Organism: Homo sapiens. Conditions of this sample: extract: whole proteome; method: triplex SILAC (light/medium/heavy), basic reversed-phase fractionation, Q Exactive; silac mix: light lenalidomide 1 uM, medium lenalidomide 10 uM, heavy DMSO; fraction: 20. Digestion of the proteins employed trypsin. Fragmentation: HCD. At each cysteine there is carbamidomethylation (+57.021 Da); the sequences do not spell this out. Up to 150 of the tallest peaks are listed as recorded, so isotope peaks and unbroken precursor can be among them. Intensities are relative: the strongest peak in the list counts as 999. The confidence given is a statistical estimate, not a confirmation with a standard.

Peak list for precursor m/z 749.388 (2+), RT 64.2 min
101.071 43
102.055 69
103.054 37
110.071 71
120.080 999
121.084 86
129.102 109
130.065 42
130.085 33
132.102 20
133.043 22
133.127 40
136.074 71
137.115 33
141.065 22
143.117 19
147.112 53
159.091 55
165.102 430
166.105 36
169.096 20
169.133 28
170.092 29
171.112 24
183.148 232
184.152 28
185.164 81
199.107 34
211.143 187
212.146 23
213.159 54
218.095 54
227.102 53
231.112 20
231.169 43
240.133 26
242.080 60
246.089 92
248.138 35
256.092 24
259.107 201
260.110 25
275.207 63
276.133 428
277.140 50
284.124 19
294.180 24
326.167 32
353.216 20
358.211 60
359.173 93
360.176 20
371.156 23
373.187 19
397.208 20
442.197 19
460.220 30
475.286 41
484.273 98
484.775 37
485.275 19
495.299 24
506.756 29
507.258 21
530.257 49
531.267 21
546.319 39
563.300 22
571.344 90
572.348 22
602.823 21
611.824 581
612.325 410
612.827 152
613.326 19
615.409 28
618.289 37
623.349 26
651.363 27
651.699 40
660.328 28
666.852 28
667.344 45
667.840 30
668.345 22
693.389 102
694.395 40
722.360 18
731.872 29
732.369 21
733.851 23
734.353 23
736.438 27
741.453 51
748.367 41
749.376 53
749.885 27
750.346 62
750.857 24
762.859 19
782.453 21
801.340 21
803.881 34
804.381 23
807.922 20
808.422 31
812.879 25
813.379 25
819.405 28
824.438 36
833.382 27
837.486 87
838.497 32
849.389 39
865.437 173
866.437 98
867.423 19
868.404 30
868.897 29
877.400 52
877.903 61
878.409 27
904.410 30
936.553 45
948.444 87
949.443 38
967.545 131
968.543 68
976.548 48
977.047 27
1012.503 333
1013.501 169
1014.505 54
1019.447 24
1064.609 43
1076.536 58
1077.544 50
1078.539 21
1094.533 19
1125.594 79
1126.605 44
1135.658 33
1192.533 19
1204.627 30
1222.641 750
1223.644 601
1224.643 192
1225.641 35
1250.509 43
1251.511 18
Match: FQPLFGDFAAEKK
Confidence in the match: very strong, 99%
Chemical formula: C72H104N16O19 | Theoretical neutral mass: 1496.7664 Da | Matched intensity: 62% | Protein match: Ribosome biogenesis regulatory protein homolog (RRS1, Q15050) | Species: Homo sapiens | Observed mass: 1496.761 Da | Residues the ladder does not order: F1-Q2
Annotated peaks: [(101.071, "immonium Q"), (102.055, "immonium E"), (120.080, "immonium F"), (121.084, "immonium F isotope"), (129.102, "y1-H2O"), (130.085, "y1-NH3"), (147.112, "y1"), (183.148, "internal-PL-CO"), (184.152, "internal-PL-CO isotope"), (211.143, "internal-PL"), (212.146, "internal-PL isotope"), (248.138, "a2"), (259.107, "b2-NH3"), (260.110, "b2-NH3 isotope"), (275.207, "y2"), (276.133, "b2"), (358.211, "internal-PLF"), (373.187, "b3"), (475.286, "y4"), (506.756, "y9++"), (507.258, "y9++ isotope"), (530.257, "internal-PLFGD"), (546.319, "y5"), (563.300, "y10++"), (602.823, "y11-H2O++"), (611.824, "y11++"), (612.325, "y11++ isotope"), (612.827, "y11++ 2nd isotope"), (613.326, "y11++ 3rd isotope"), (666.852, "y12-H2O++"), (667.344, "y12-NH3++"), (667.840, "y12-NH3++ isotope"), (668.345, "y12-NH3++ 2nd isotope"), (693.389, "y6"), (694.395, "y6 isotope"), (808.422, "y7"), (865.437, "y8"), (866.437, "y8 isotope"), (1012.503, "y9"), (1013.501, "y9 isotope"), (1014.505, "y9 2nd isotope"), (1094.533, "b10"), (1125.594, "y10"), (1126.605, "y10 isotope"), (1204.627, "y11-H2O"), (1222.641, "y11"), (1223.644, "y11 isotope"), (1224.643, "y11 2nd isotope"), (1225.641, "y11 3rd isotope")]